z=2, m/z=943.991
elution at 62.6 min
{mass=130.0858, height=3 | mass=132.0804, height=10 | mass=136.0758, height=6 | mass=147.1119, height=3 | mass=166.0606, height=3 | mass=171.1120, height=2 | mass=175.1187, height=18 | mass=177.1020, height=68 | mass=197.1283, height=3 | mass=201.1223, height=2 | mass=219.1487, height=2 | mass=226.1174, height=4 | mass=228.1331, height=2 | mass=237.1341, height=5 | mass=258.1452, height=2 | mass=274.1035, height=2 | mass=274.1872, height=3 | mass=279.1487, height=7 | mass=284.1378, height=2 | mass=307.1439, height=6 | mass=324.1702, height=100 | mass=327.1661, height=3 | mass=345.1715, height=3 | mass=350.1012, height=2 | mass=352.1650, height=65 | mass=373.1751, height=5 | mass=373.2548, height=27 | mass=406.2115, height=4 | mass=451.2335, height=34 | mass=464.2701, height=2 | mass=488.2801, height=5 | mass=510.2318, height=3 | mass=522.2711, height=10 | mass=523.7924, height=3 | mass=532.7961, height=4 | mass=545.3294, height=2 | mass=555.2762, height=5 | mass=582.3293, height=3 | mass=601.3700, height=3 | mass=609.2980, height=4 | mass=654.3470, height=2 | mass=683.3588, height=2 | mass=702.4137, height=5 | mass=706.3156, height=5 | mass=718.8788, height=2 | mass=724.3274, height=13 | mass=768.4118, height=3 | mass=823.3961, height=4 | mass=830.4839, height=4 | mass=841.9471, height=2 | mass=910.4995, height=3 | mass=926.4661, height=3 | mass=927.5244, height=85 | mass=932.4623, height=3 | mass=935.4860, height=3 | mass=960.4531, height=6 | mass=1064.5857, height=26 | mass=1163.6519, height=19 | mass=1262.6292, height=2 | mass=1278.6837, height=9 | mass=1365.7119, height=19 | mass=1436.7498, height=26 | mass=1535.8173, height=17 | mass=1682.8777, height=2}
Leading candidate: [+57.0215]-FFVASDVHPQTLDVVR, 0.90
Modified residues: carbamidomethylation on the N-terminus
Monoisotopic mass: 1885.9686 Da
Matched intensity: 89%
Bond coverage: 14 of 15
Protein match: Glycine dehydrogenase (decarboxylating) (gcvP, Q8XD33)
Protein positions: 173-188
Species: Escherichia coli
Identified fragments: 175.1187 = y1 | 274.1872 = y2 | 373.2548 = y3 | 488.2801 = y4 | 601.3700 = y5 | 702.4137 = y6 | 927.5244 = y8 | 464.2701 = y8^2 | 1064.5857 = y9 | 532.7961 = y9^2 | 1163.6519 = y10 | 582.3293 = y10^2 | 1278.6837 = y11 | 1365.7119 = y12 | 683.3588 = y12^2 | 1436.7498 = y13 | 718.8788 = y13^2 | 1535.8173 = y14 | 768.4118 = y14^2 | 1682.8777 = y15 | 841.9471 = y15^2 | 352.1650 = b2 | 451.2335 = b3 | 522.2711 = b4 | 609.2980 = b5 | 724.3274 = b6 | 823.3961 = b7 | 960.4531 = b8 | 910.4995 = y8-NH3 | 523.7924 = y9-H2O^2 | 706.3156 = b6-H2O | 177.1020 = a1 | 324.1702 = a2 | 932.4623 = a8 | 935.4860 = parent-NH3^2 | 171.1120 = int. VA | 226.1174 = int. PQ | 237.1341 = int. VH | 258.1452 = int. VAS | 274.1035 = int. ASD | 327.1661 = int. PQT | 555.2762 = int. PQTLD | 654.3470 = int. PQTLDV

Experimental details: Organism: Escherichia coli. enzyme=trypsin. Mass spectrometer: Q Exactive. Fragmentation method: HCD.